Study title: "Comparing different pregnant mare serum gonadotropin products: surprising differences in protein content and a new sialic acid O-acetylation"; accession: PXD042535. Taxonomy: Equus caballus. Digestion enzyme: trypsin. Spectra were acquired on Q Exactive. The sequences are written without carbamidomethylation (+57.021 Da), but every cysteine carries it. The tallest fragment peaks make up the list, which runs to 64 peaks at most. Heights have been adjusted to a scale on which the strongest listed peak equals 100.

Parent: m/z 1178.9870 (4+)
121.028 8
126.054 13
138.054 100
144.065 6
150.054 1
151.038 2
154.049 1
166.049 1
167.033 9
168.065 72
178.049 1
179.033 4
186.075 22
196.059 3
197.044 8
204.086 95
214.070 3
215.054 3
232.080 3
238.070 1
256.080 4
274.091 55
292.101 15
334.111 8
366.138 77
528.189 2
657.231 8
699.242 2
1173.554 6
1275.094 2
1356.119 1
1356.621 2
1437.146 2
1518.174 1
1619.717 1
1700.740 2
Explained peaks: no ion series assigned
Potential peptides: none found